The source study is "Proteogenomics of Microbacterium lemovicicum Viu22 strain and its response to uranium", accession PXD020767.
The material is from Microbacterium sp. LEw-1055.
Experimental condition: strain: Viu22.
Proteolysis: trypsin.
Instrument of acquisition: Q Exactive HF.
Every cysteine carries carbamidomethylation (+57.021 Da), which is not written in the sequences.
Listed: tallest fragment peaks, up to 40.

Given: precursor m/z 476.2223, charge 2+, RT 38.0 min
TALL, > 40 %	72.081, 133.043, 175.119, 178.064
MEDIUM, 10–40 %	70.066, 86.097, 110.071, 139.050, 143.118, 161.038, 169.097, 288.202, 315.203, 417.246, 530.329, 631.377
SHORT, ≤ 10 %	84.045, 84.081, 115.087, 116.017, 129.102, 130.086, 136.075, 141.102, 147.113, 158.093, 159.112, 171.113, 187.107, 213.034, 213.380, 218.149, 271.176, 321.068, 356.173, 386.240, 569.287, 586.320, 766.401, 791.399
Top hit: CCTLELR - 0.99
Mods: only the fixed ones
Elemental formula: C37H66N12O13S2
Matched intensity: 37%
Backbone bonds with an ion: 5 of 6
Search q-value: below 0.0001
Observed mass: 950.430 Da
Interpreted peaks: E-H2O immonium 84.045; L/I immonium 86.097; a1 133.043; y1-NH3 158.093; y1 175.119; y2-NH3 271.176; y2 288.202; b2 321.068; y3 417.246; y4 530.329; y5 631.377